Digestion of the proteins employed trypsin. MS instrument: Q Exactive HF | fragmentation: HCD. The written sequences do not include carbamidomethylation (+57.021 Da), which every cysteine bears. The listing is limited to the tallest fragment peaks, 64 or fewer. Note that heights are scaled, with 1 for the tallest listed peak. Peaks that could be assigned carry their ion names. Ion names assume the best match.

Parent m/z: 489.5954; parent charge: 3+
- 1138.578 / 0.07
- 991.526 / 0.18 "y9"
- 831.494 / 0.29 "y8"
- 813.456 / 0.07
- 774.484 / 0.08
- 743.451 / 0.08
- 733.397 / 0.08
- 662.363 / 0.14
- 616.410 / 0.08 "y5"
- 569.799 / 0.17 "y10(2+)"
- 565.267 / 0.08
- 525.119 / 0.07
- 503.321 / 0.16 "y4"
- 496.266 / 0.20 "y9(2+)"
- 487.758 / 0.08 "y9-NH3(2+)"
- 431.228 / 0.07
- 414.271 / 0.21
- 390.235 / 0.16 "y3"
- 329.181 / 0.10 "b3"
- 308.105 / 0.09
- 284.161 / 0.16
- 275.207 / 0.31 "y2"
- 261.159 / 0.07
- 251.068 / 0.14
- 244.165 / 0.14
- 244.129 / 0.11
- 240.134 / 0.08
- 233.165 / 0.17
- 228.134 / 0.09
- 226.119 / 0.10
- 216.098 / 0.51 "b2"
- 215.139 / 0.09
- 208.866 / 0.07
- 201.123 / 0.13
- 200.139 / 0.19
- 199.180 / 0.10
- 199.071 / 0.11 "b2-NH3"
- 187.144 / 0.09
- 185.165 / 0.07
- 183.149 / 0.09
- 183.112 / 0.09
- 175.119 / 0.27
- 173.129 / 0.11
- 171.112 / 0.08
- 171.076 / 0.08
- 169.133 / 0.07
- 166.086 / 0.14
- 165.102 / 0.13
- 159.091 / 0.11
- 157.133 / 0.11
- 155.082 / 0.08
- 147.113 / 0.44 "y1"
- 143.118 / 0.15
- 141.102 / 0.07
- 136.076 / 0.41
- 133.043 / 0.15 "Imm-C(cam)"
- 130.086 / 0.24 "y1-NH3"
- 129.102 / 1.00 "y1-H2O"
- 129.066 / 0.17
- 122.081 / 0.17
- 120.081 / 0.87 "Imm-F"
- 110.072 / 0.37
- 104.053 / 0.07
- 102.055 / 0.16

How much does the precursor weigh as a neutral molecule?
1465.764 Da, the result of (m/z minus 1.00728) times 3.

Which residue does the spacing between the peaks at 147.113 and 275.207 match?
The separation is 128.094, consistent with lysine (K) at residue mass 128.095.

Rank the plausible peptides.
TNIFCGGTLIDKK
Assignment confidence: 0.99

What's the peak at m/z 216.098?
m/z 216.098 is due to b2, that is, the first 2 residues (TN), charge 1+.